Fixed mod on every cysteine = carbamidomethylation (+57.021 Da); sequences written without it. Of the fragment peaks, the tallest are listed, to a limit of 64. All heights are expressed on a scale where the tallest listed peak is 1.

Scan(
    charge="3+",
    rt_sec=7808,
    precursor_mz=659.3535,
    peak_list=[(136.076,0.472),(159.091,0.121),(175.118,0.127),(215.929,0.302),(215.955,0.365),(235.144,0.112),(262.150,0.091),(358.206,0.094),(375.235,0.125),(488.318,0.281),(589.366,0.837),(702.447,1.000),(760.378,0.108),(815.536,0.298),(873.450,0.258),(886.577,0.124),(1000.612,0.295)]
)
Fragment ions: 702.45 y6, 589.37 y5, 136.08 Y immonium, 815.54 y7, 1000.61 y9, 488.32 y4, 175.12 y1, 375.24 y3, 886.58 y8, 235.14 a2, 358.21 y3-NH3, 262.15 y2
Rank 1: YVQNNDEINAILTILSR (0.99)
Monoisotopic mass: 1975.0375 Da; Mass error: +0.6 ppm; Source protein: histidine kinase (IGS65_003555, A0AAX1K4I9); Protein positions: 33-49; Measured neutral mass: 1975.039 Da; Residues the ladder does not order: Y1-I8

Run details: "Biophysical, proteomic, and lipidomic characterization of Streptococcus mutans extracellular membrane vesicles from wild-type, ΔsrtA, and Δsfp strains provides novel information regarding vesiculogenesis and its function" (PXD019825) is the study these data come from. The sample material stems from Streptococcus mutans serotype C. Sample details: material: cytoplasmic membrane; medium: Terleckyj defined medium; genotype: sfp deletion. Digest: trypsin. These spectra were measured on Q Exactive HF.